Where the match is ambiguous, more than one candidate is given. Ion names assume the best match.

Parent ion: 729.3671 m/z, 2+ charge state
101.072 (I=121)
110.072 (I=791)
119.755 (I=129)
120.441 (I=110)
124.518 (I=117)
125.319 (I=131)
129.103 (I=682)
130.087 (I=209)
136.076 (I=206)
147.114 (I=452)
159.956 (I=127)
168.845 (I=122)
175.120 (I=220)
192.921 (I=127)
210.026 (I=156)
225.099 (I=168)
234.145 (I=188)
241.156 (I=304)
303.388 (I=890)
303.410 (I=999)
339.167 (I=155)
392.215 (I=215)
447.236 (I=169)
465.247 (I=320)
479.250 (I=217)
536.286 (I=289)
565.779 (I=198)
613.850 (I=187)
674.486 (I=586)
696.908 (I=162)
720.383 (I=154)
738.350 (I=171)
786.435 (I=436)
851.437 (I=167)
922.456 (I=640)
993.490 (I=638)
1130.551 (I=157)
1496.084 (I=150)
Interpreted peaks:
mz,ion
147.114,y1 +K
234.145,y2 +S
392.215,y4 +SA
479.250,y5 +S
720.383,y7 +LQ
922.456,y9 +SD
993.490,y10 +A
1130.551,y11 +H
565.779,y11^2+
241.156,b2 +[+27.9949]-VI
465.247,b4 +SH
536.286,b5 +A
738.350,b7 +SD
851.437,b8 +L
129.103,y1-H2O
130.087,y1-NH3
447.236,b4-H2O
225.099,internal SH
101.072,immonium Q
110.072,immonium H
Putative peptide: [+27.9949]-VISHASDLQSSASK [0.85]; or another sequence or form [0.15]
Mods: formylation on the N-terminus
Elemental formula: C60H100N18O24
Precursor mass error: +2.6 ppm
Share of listed intensity explained: 56%
Backbone bonds with an ion: 10 of 13
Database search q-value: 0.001
Organism: Drosophila melanogaster
Order not fixed by the main ion series: V1-I2, S6-D7, S11-A12

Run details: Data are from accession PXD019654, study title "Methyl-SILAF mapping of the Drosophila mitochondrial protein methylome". This one is from Drosophila melanogaster. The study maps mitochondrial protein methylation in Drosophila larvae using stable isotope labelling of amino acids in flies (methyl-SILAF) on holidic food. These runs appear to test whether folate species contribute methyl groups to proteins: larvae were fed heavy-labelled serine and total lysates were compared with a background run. Digest: trypsin. The experiment used HCD for fragmentation.